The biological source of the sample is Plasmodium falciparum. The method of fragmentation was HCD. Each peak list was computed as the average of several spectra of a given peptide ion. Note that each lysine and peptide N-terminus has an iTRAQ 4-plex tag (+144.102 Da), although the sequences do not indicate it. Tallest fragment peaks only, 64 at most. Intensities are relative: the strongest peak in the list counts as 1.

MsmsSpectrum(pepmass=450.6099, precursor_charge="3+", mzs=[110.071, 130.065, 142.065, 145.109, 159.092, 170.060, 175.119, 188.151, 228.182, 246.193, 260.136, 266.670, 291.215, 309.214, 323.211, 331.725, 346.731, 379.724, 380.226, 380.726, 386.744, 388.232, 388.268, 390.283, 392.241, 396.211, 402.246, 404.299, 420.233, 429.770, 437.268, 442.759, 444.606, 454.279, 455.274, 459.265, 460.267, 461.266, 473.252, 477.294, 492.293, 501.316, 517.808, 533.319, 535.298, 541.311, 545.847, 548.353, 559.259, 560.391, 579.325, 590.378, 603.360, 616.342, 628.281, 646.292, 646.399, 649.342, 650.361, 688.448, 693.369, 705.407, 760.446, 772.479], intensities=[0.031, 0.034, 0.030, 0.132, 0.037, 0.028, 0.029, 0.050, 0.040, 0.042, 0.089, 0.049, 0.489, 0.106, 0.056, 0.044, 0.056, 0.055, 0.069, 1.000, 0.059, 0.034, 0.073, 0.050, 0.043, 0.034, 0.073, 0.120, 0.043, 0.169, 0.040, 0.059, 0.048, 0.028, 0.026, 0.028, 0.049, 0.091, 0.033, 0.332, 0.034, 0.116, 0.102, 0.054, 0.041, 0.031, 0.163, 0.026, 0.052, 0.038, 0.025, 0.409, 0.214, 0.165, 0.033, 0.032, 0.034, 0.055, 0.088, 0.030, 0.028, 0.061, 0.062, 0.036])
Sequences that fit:
1. DKLDLWK (0.99)
Elemental formula: C55[13C]9H104N13[15N]3O15 | Theoretical neutral mass: 1348.8080 Da | Intensity explained: 54% | Cleavages seen: 6 of 6 | Source protein: Bifunctional glucose-6-phosphate 1-dehydrogenase/6-phosphogluconolactonase (GluPho, Q8IKU0) | Species: Plasmodium falciparum | Order not shown by the fragments: none
Fragment matches: intact tag 145.109, Imm-W 159.092, b1 260.136, b2++ 266.670, y1 291.215, b3++ 323.211, b4++ 380.726, b5++ 437.268, precursor-H2O+++ 444.606, y2-NH3 460.267, y2 477.294, KLD internal 501.316, y6++ 545.847, y3 590.378, y4 705.407, b4 760.446